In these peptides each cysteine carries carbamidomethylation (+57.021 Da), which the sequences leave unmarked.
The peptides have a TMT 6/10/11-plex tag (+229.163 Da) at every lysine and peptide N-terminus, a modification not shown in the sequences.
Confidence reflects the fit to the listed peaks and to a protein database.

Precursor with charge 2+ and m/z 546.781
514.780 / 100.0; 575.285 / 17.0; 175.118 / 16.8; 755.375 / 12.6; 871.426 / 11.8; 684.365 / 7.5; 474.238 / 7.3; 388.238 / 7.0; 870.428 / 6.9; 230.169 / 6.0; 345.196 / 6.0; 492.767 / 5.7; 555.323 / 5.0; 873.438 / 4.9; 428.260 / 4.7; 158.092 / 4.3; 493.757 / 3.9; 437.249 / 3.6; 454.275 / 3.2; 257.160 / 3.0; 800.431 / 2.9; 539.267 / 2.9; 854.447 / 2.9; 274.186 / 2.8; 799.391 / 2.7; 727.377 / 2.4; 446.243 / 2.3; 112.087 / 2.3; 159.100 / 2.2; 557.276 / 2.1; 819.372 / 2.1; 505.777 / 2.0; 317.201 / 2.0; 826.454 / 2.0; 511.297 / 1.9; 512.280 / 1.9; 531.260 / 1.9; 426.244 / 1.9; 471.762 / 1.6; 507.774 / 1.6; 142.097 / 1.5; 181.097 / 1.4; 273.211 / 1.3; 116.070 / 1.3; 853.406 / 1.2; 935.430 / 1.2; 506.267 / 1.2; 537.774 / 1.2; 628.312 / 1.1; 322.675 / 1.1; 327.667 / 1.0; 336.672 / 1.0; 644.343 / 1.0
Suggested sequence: DETPM(+15.99)VR (high)
Chemical formula: C42[13C]4H78N11[15N]O16S
Theoretical neutral mass: 1091.5484 Da
Matched intensity: 69%
Backbone bonds with an ion: 5 of 6
Protein: Phosphatase PP2A regulatory subunit A/Splicing factor 3B subunit 1-like HEAT repeat domain-containing protein (CHLRE_11g477300v5, A0A2K3D8G0)
Neutral mass: 1091.547 Da
Residues the ladder does not order: P4-M5
Fragment assignments:
  112.087 imm R-NH3
  158.092 y1-NH3
  175.118 y1
  230.169 whole tag
  257.160 y2-NH3
  274.186 y2
  317.201 a1
  345.196 b1
  446.243 a2
  454.275 y4-CH4SO
  474.238 b2
  514.780 precursor-CH4SO^2
  537.774 precursor-H2O^2
  555.323 y5-CH4SO
  557.276 b3-H2O
  575.285 b3
  684.365 y6-CH4SO
  755.375 b5-CH4SO
  819.372 b5
  854.447 b6-CH4SO

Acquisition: The analysed material came from Chlamydomonas reinhardtii. Flagella proteins separated by SDS-PAGE, in-gel trypsin digestion, TMT 6-plex labelling, high-pH reversed-phase fractionation (8 fractions) or Fe-NTA phosphopeptide enrichment; nanoLC C18 on Q Exactive Plus or Orbitrap Fusion. Experimental condition: method: TMT 6-plex, Q Exactive Plus. Protein cleavage by trypsin. Fragmentation was done with HCD.